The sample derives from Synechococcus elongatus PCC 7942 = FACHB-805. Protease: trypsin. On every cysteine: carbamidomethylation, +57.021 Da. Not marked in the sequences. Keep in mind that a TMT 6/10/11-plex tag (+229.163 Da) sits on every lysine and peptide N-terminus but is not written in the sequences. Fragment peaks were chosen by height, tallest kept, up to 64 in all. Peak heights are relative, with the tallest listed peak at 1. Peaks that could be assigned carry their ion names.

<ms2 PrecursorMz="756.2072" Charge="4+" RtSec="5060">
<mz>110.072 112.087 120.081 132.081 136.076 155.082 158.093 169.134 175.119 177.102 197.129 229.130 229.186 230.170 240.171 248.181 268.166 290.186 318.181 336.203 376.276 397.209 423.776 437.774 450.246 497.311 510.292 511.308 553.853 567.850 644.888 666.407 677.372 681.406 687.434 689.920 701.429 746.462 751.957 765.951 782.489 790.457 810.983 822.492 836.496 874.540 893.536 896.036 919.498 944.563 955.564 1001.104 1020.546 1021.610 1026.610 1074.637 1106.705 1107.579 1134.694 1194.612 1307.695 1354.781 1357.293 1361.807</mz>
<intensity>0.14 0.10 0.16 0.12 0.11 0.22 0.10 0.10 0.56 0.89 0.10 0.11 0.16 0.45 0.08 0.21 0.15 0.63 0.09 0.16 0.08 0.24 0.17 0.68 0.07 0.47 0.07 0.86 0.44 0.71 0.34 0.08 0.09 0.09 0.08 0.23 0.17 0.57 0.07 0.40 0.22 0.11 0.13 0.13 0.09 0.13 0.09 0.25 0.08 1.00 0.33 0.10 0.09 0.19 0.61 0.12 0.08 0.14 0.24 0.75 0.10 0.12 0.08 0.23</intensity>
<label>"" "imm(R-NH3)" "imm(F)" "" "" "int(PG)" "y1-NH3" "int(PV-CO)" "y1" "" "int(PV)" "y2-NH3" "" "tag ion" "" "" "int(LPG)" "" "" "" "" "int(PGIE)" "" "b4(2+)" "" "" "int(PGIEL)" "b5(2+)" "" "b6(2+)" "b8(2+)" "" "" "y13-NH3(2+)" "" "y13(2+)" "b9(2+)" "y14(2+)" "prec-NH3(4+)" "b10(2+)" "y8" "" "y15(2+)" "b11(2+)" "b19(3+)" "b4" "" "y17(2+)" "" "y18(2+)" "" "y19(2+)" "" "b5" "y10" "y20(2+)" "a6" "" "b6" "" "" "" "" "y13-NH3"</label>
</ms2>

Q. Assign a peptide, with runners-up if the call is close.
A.
#1 GKTEFLPGIELPVRPFPGILGVAR: 99%

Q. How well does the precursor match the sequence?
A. The mass error is +1.7 ppm, as the calculated m/z is 756.2059.

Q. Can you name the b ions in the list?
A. b4, b5, b6, b8, b9, b10, b11 and b19.